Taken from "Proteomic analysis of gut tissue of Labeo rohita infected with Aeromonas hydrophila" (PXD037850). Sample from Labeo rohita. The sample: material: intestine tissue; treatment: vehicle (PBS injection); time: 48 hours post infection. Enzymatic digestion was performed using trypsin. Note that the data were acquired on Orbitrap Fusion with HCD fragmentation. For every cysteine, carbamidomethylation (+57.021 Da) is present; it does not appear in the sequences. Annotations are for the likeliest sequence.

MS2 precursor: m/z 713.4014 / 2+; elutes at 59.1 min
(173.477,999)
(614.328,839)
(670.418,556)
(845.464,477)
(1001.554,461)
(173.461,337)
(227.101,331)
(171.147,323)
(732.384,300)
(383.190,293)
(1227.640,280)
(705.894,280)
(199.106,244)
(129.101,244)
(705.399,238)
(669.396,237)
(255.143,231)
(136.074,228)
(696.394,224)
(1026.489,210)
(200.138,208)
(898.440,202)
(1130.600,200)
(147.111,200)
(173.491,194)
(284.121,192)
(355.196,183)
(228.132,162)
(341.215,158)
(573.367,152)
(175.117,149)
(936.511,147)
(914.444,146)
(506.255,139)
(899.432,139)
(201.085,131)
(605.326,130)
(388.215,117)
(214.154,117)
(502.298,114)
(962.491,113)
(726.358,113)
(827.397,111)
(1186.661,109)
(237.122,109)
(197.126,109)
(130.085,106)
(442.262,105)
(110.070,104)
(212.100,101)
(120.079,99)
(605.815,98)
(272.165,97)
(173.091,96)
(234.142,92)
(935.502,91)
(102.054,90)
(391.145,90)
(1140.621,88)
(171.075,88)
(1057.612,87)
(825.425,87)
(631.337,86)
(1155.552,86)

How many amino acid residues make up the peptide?
The peptide has 13 residues.

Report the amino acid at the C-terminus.
K = lysine.

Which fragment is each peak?
y1 (147.11); y4 (502.30); y5 (631.34); y6 (732.38); y7 (845.46); y9 (1001.55); y10 (1130.60); y11 (1227.64); y11^2 (614.33); y1-H2O (129.10); y1-NH3 (130.09); y11-H2O^2 (605.33); y11-NH3^2 (605.82); a2 (171.15); int(PEG) (284.12); int(VPEG) (383.19); E immonium (102.05)

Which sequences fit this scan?
VVPEGVLTEVQQK [secure]

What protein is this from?
Complement C3-like protein (ROHU_021248, A0A498MZG2), residues 769 to 781 (shared; other genes: 1).

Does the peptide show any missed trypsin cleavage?
No missed sites.

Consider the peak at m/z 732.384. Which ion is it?
Ion y6 is the peak at m/z 732.384: the last 6 residues (TEVQQK), charge 1+.